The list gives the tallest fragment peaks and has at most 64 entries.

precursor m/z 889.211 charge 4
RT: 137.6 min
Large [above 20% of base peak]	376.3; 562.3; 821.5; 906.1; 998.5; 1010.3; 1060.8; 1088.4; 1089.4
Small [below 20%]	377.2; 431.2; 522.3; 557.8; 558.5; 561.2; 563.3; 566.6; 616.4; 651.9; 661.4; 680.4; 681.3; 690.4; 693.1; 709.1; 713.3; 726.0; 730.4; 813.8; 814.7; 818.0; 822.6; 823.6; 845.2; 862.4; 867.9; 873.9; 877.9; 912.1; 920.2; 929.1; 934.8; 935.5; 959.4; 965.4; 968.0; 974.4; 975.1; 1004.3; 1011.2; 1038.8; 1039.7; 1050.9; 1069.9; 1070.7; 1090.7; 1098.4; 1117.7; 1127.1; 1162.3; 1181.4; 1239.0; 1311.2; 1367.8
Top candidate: [TMT6plex]-TEGLC[Carbamidomethyl]ALSAVAGGPPSHLAGVGEDGSLC[Carbamidomethyl]VWK[TMT6plex]
Match confidence: 99%
Mods: a TMT 6/10/11-plex tag on the N-terminus, carbamidomethylation on C5, carbamidomethylation on C28 and a TMT 6/10/11-plex tag on K31
Intensity explained: 51%
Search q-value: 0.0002
Protein's organism: Paratrimastix pyriformis
Marked peaks: 376.3 y1; 562.3 y2; 661.4 y3; 821.5 y4; 690.4 y10++; 929.1 y15++; 1098.4 y19++; 1127.1 y20++; 1162.3 y21++; 616.4 b10++; 651.9 b11++; 709.1 b13++; 1010.3 b19++; 1038.8 b20++; 1088.4 b21++; 1181.4 b23++; 1117.7 y20-H2O++; 974.4 b7 or b18++; 377.2 y1 isotope; 563.3 y2 isotope; 822.6 y4 isotope

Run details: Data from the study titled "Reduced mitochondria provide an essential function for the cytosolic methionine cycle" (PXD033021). Origin (species): Paratrimastix pyriformis. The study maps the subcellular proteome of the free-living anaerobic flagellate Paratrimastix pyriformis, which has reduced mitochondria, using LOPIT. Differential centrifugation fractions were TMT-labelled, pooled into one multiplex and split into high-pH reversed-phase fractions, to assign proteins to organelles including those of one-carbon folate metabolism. Recorded for this sample: material: cells; tmt channels: differential centrifugation subcellular fractions (LOPIT). The digest was prepared with trypsin. Acquisition: CID on Orbitrap Fusion. Expect fragment mass errors of up to 0.5 m/z.